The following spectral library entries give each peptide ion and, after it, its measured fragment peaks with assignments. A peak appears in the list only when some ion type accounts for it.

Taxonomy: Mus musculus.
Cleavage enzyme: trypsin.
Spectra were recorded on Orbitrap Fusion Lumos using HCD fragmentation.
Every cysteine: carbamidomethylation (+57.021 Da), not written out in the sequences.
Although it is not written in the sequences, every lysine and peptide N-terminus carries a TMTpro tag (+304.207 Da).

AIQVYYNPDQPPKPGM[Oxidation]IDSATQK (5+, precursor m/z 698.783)
101.071  11 imm Q,
136.076  99 imm Y,
212.102  6 internal NP,
213.087  13 internal PD,
230.114  12 internal TQ,
278.114  9 internal YN,
281.680  9 y_2-NH3(2+),
302.117  16 internal PGM[Oxidation],
305.214  26 tag ion,
341.146  33 internal PDQ,
348.257  7 a_1,
376.252  32 b_1,
415.202  6 internal PGM[Oxidation]I,
451.320  79 y_1,
489.337  44 b_2,
530.227  10 internal PGM[Oxidation]ID,
530.363  11 internal PK,
562.356  16 y_2-NH3,
579.380  35 y_2,
617.395  93 b_3,
627.416  28 internal PPK,
665.380  13 y_13(3+),
665.715  19 y_13(3+)+i,
680.430  25 y_3,
688.470  9 a_4,
716.464  100 b_4,
838.496  12 y_5,
851.532  7 a_5,
879.528  43 b_5,
953.524  7 y_6,
967.551  8 internal PDQPPK,
997.567  6 y_13(2+),
1042.591  15 b_6,
1156.634  19 b_7
Assignment confidence: 0.98